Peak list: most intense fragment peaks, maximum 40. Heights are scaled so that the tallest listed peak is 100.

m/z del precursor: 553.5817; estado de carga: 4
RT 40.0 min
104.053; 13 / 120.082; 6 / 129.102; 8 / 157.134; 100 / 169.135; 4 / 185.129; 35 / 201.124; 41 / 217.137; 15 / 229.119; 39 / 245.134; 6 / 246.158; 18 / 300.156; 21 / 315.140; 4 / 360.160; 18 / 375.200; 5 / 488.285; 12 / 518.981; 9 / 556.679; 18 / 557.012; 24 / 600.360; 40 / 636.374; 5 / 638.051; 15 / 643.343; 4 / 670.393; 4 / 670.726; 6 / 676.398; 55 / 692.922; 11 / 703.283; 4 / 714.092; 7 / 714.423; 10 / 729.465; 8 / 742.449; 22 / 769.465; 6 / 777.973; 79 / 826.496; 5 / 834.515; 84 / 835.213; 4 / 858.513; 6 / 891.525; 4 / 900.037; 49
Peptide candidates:
#1 ALDLMLAVLREKEKLLEAR (confidence 99%)
Modified residues: none
Molecular formula: C98H175N27O28S
Mass error: +7.1 ppm
Share of listed intensity explained: 94%
Bonds covered: 14 of 18
Protein match: PAS domain S-box-containing protein (SAMN02745219_00425, A0A1M6BKA0)
Residues: 97-115
Neutral mass: 2210.298 Da
Assignments:
157.134 a2
834.515 y14++
777.973 y13++
676.398 y17+++
900.037 y15++
201.124 int LD-CO
600.360 y15+++
229.119 int LD
185.129 b2
557.012 y14+++ isotope
742.449 y12++
300.156 b3
556.679 y14+++
360.160 int DLM
246.158 y2
638.051 y16+++
217.137 int LM-CO
104.053 M immonium
488.285 y4
692.922 y11++
714.423 y18+++ isotope
518.981 y13+++
729.465 y6
714.092 y18+++
769.465 y13-NH3++
858.513 y7
245.134 int LM
375.200 y3
636.374 y10++
891.525 y15-NH3++

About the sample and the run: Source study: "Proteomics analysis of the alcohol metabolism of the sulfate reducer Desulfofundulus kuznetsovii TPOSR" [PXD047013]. Species sampled: Desulfofundulus sp. TPOSR. Experimental condition: strain: TPOSR (DSM 110707); genome: GCF_011393055.1; material: cells; treatment: lactate (20 mM) as electron donor; time: mid-exponential phase. Digested with trypsin. Precursors were fragmented using HCD; instrument: Orbitrap Exploris 480.